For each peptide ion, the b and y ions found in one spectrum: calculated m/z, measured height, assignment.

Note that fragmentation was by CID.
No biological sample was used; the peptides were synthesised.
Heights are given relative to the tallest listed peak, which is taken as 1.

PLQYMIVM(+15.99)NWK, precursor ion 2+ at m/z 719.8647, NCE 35
211.1441   0.040 = b2,
333.1921   0.070 = y2,
339.2027   0.490 = b3,
447.2350   0.230 = y3,
469.2354   0.020 = y7++,
502.2660   0.270 = b4,
594.2704   0.510 = y4,
614.7963   0.190 = y9++,
633.3065   0.420 = b5,
671.3383   0.070 = y10++,
693.3389   0.930 = y5,
746.3906   0.470 = b6,
806.4229   0.750 = y6,
845.4590   0.290 = b7,
937.4634   0.740 = y7,
992.4944   0.210 = b8,
1100.5267   1.000 = y8,
1106.5374   0.070 = b9,
1228.5853   0.470 = y9,
1292.6166   0.130 = b10,
1341.6694   0.040 = y10

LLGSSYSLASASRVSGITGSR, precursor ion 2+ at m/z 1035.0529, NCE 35
420.2201   0.294 = y4,
510.2833   0.118 = y10++,
533.3042   0.177 = y5,
545.8018   0.118 = y11++,
589.3178   0.118 = y12++,
590.3256   0.412 = y6,
621.3243   0.059 = b6,
624.8364   0.177 = y13++,
647.3435   0.059 = b13++,
677.3577   1.000 = y7,
681.3784   0.235 = y14++,
708.3563   0.059 = b7,
724.8944   0.235 = y15++,
740.3937   0.177 = b15++,
776.4261   1.000 = y8,
806.4261   0.412 = y16++,
821.4404   0.118 = b8,
825.4465   0.118 = b17++,
849.9421   0.235 = y17++,
875.9703   0.059 = b18++,
892.4775   0.118 = b9,
893.4581   0.177 = y18++,
904.4811   0.235 = b19++,
921.9689   0.765 = y19++,
932.5272   0.118 = y9,
947.9971   0.059 = b20++,
978.5109   0.471 = y20++,
979.5095   0.294 = b10,
1050.5466   0.059 = b11,
1090.5963   0.118 = y11,
1137.5786   0.118 = b12,
1177.6284   0.235 = y12,
1248.6655   0.294 = y13,
1293.6797   0.765 = b13,
1392.7482   0.353 = b14,
1448.7816   0.118 = y15,
1479.7802   0.412 = b15,
1536.8016   0.294 = b16,
1649.8857   0.647 = b17,
1750.9333   0.177 = b18,
1807.9548   0.177 = b19,
1894.9869   0.647 = b20

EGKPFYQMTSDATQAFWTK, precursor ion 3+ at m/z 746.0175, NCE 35
248.1605   0.140 = y2,
315.1663   0.040 = b3,
390.7056   0.020 = y6++,
425.7083   0.040 = b7++,
434.2398   0.640 = y3,
441.2294   0.080 = y7++,
476.7480   0.020 = y8++,
491.2286   0.060 = b8++,
534.2615   0.040 = y9++,
541.7524   0.140 = b9++,
559.2875   0.040 = b5,
577.7775   0.040 = y10++,
581.3082   0.820 = y4,
585.2684   0.080 = b10++,
628.3013   0.100 = y11++,
642.7819   0.140 = b11++,
652.3453   0.680 = y5,
678.3005   0.340 = b12++,
693.8215   0.140 = y12++,
722.3508   0.220 = b6,
728.8243   1.000 = b13++,
757.8508   0.040 = y13++,
780.4039   0.420 = y6,
792.8536   0.200 = b14++,
828.3721   0.660 = b15++,
839.3825   0.020 = y14++,
850.4094   0.120 = b7,
881.4516   0.460 = y7,
901.9064   0.720 = b16++,
912.9167   0.020 = y15++,
952.4887   0.320 = y8,
961.4431   0.140 = y16++,
981.4499   0.120 = b8,
994.9460   0.580 = b17++,
1045.4698   0.380 = b18++,
1054.0013   0.020 = y18++,
1067.5156   0.200 = y9,
1082.4976   0.060 = b9,
1154.5476   0.180 = y10,
1169.5295   0.020 = b10,
1255.5953   0.080 = y11,
1284.5565   0.020 = b11,
1355.5936   0.040 = b12,
1386.6359   0.020 = y12

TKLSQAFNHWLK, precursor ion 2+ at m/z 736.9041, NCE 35
230.1499   0.095 = b2,
260.1969   0.119 = y2,
343.2340   0.190 = b3,
430.2660   0.048 = b4,
446.2762   0.262 = y3,
458.2454   0.024 = y7++,
514.2696   0.071 = b9++,
522.2747   0.071 = y8++,
558.3246   0.238 = b5,
565.7907   0.167 = y9++,
583.3351   0.262 = y4,
607.3093   0.381 = b10++,
622.3328   1.000 = y10++,
629.3617   0.214 = b6,
663.8513   1.000 = b11++,
686.3802   0.357 = y11++,
697.3780   0.428 = y5,
776.4301   0.143 = b7,
844.4464   0.548 = y6,
890.4730   0.214 = b8,
915.4835   0.524 = y7,
1027.5320   0.500 = b9,
1043.5421   0.262 = y8,
1130.5741   0.810 = y9,
1213.6113   0.310 = b10,
1243.6582   0.714 = y10,
1326.6953   0.286 = b11

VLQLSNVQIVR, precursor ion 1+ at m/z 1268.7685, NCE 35
387.2714   0.060 = y3,
454.3024   0.070 = b4,
515.3300   0.130 = y4,
541.3344   0.060 = b5,
614.3984   0.370 = y5,
655.3774   0.280 = b6,
728.4413   0.320 = y6,
754.4457   1.000 = b7,
815.4734   0.340 = y7,
882.5043   0.300 = b8,
928.5574   0.370 = y8,
995.5884   0.420 = b9,
1056.6160   0.280 = y9,
1094.6569   0.220 = b10,
1169.7001   0.150 = y10

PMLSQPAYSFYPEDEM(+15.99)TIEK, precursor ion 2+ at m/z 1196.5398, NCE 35
342.1846   0.020 = b3,
429.2166   0.030 = b4,
490.2871   0.020 = y4,
557.2752   0.280 = b5,
637.3225   0.040 = y5,
654.3279   0.020 = b6,
725.3651   0.060 = b7,
766.3651   0.110 = y6,
834.3609   0.020 = y13++,
869.8795   0.020 = y14++,
881.3921   0.070 = y7,
888.4284   0.180 = b8,
918.4058   0.170 = y15++,
975.4604   0.050 = b9,
982.4351   0.030 = y16++,
1010.4347   0.030 = y8,
1025.9512   0.040 = y17++,
1082.4932   0.060 = y18++,
1107.4874   1.000 = y9,
1122.5288   0.170 = b10,
1148.0134   0.030 = y19++,
1270.5508   0.360 = y10,
1285.5922   0.370 = b11,
1417.6191   0.170 = y11,
1504.6512   0.390 = y12,
1511.6875   0.030 = b13,
1626.7145   0.050 = b14,
1667.7145   0.120 = y13,
1738.7516   0.070 = y14,
1755.7571   0.010 = b15,
1835.8044   0.710 = y15

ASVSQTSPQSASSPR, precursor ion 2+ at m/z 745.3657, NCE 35
272.1717   0.170 = y2,
345.1768   0.040 = b4,
359.2037   0.220 = y3,
446.2358   0.270 = y4,
473.2354   0.070 = b5,
517.2729   0.120 = y5,
573.2809   0.030 = y11++,
574.2831   0.140 = b6,
604.3049   0.150 = y6,
616.7969   0.230 = y12++,
661.3151   0.120 = b7,
666.3311   0.100 = y13++,
709.8472   0.030 = y14++,
732.3635   0.010 = y7,
829.4163   1.000 = y8,
886.4265   0.050 = b9,
916.4483   0.660 = y9,
973.4585   0.060 = b10,
1017.4960   0.520 = y10,
1044.4956   0.130 = b11,
1131.5277   0.180 = b12,
1145.5546   0.110 = y11,
1218.5597   0.130 = b13,
1232.5865   0.080 = y12

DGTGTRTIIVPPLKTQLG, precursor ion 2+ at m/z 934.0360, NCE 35
546.3246   0.030 = y5,
718.4534   0.010 = y13++,
725.4248   0.010 = b14++,
756.4614   0.020 = y7,
775.9487   0.060 = b15++,
797.4880   0.010 = y15++,
802.4053   0.020 = b8,
839.9780   0.070 = b16++,
848.0118   0.020 = y16++,
853.5142   0.700 = y8,
876.5225   0.330 = y17++,
896.5200   0.070 = b17++,
915.4894   0.130 = b9,
952.5826   0.040 = y9,
1014.5579   1.000 = b10,
1111.6106   0.020 = b11,
1321.7474   0.070 = b13,
1449.8424   0.050 = b14

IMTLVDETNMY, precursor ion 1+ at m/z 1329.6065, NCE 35
558.3320   0.050 = b5,
657.2549   0.020 = y5,
673.3589   0.050 = b6,
772.2818   0.070 = y6,
802.4015   0.060 = b7,
871.3502   0.040 = y7,
903.4492   0.070 = b8,
984.4343   0.020 = y8,
1017.4921   0.220 = b9,
1085.4819   0.040 = y9,
1148.5326   1.000 = b10

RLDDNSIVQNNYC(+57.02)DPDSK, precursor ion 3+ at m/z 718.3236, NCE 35
234.1448   0.130 = y2,
349.1718   0.030 = y3,
351.1643   0.020 = b6++,
361.1447   0.010 = y6++,
385.2194   0.040 = b3,
407.7063   0.180 = b7++,
442.6764   0.090 = y7++,
446.2245   0.770 = y4,
457.2405   0.440 = b8++,
499.6978   0.040 = y8++,
500.2463   0.080 = b4,
521.2698   0.150 = b9++,
556.7193   0.230 = y9++,
561.2515   0.440 = y5,
578.2913   0.170 = b10++,
614.2892   0.050 = b5,
620.7486   0.520 = y10++,
635.3127   0.550 = b11++,
670.2828   0.410 = y11++,
701.3213   0.480 = b6,
721.2821   0.040 = y6,
770.3408   0.020 = y13++,
796.8597   0.240 = b13++,
814.4053   1.000 = b7,
854.3732   0.880 = b14++,
884.3455   0.480 = y7,
902.8996   0.030 = b15++,
913.4738   0.620 = b8,
942.3892   0.020 = y16++,
960.4130   0.170 = b16++,
998.3884   0.260 = y8,
998.9313   0.110 = y17++,
1003.9291   0.200 = b17++,
1041.5323   0.250 = b9,
1112.4313   0.310 = y9,
1155.5753   0.050 = b10,
1240.4899   0.160 = y10,
1269.6182   0.040 = b11,
1339.5583   0.100 = y11,
1432.6815   0.010 = b12